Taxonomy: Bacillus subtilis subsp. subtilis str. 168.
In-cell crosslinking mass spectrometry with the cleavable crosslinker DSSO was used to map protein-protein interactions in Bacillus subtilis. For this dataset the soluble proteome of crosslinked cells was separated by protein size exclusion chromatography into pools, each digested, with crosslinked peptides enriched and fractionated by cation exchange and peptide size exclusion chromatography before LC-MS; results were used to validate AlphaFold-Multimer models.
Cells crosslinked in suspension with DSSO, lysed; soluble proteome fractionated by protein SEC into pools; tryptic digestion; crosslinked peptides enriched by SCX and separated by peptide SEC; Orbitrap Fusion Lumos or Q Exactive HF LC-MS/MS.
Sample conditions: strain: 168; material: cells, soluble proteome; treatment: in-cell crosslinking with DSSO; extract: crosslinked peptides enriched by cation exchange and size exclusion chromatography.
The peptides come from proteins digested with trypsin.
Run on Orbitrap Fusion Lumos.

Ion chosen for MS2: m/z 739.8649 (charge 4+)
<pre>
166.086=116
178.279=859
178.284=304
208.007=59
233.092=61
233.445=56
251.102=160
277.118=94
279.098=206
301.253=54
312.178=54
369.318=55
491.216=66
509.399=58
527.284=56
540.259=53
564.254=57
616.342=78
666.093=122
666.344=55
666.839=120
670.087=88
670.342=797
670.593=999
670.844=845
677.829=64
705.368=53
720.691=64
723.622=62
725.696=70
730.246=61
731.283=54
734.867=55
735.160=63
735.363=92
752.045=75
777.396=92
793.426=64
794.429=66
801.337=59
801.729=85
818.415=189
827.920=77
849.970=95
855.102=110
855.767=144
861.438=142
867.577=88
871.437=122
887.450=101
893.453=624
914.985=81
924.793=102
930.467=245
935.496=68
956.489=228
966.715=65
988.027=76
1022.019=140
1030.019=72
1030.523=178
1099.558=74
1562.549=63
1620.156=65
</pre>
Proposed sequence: YDPQSLGHFGLSTEFYTHFTSPIRR (prob. 90%)
Modifications: none
Error: +0.0 ppm
Protein: Ribonuclease R (rnr, O32231)
Taxon: Bacillus subtilis
Residues whose order the peaks leave open: Y1-D2, P3-Q4, S5-H8, G10-L11, E14-R25
Fragment annotation: 251.10: a2 | 279.10: b2 | 670.34: y23 4+ | 670.59: y23 4+ isotope | 670.84: y23 4+ 2nd isotope | 735.36: precursor-H2O 4+ | 777.40: y12 2+ | 818.42: y21 3+ | 827.92: y13 2+ | 871.44: y14 2+ | 893.45: y23 3+ | 956.49: y16 2+ | 1030.02: y17 2+